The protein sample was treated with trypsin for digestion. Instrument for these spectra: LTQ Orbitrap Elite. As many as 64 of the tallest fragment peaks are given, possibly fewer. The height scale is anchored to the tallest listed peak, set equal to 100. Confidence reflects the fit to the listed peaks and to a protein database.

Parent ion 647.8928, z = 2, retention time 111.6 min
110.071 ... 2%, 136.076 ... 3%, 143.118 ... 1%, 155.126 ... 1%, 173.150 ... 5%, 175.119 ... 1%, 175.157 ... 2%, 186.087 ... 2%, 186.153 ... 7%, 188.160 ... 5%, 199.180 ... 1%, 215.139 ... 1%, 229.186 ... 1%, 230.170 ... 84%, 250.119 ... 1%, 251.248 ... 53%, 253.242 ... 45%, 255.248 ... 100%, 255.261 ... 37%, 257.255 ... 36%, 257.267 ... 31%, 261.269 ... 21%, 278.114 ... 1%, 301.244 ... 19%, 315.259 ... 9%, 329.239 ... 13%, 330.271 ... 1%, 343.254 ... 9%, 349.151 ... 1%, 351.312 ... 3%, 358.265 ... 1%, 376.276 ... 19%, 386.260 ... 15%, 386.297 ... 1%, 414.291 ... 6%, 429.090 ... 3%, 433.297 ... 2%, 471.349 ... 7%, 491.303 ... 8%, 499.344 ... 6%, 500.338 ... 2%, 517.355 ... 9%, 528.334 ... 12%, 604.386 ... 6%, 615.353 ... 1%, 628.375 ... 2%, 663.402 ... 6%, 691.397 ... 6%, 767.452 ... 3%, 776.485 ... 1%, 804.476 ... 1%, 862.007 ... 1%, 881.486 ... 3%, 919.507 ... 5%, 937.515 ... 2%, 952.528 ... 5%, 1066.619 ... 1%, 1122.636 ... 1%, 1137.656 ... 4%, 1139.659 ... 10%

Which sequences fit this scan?
[+229.1629]-LANYLDK[+229.1629] 0.99

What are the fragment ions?
m/z 230.170: cleaved tag
m/z 376.276: y1
m/z 528.334: b3
m/z 315.259: a1
m/z 343.254: b1
m/z 491.303: y2
m/z 691.397: b4
m/z 414.291: b2
m/z 604.386: y3
m/z 663.402: a4
m/z 952.528: y6
m/z 919.507: b6
m/z 767.452: y4
m/z 136.076: immonium Y
m/z 881.486: y5
m/z 500.338: a3
m/z 386.297: a2
m/z 804.476: b5
m/z 358.265: y1-H2O
m/z 776.485: a5